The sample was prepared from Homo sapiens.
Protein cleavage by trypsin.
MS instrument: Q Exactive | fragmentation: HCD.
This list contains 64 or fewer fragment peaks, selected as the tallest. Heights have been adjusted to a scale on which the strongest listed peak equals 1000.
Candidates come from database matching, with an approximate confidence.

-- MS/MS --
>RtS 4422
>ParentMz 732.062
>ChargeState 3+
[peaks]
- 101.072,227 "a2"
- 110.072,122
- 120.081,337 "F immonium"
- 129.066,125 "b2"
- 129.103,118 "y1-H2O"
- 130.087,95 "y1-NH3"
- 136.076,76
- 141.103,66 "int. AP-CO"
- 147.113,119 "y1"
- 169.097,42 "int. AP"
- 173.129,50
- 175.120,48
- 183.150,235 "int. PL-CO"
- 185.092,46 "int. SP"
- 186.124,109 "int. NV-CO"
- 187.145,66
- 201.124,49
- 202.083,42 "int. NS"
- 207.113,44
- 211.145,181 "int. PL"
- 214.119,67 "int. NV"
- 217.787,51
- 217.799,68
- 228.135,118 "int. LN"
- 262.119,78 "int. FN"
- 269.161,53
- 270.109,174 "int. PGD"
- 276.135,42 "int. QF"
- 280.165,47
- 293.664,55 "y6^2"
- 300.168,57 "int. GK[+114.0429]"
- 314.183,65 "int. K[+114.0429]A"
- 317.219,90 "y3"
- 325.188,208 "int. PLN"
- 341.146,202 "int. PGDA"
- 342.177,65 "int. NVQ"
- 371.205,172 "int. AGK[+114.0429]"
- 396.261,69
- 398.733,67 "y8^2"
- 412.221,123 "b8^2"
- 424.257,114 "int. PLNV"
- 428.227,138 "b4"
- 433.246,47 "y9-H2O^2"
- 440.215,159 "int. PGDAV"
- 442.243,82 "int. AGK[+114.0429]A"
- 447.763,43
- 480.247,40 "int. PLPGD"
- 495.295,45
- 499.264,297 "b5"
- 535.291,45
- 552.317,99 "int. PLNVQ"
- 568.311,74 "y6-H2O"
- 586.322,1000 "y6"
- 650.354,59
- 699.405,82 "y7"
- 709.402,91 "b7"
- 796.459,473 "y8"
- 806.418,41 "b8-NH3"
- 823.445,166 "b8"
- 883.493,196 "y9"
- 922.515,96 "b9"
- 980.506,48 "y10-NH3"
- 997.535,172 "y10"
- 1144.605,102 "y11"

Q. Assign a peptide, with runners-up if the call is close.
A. GAGK[+114.0429]APLNVQFNSPLPGDAVK
Assignment confidence: near certain, 99%
Next best: none close

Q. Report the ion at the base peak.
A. m/z 586.322, ion y6, the last 6 residues (PGDAVK), charge 1+.

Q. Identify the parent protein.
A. Filamin-B (FLNB, O75369), residues 874 to 894.

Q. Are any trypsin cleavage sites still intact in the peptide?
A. None present.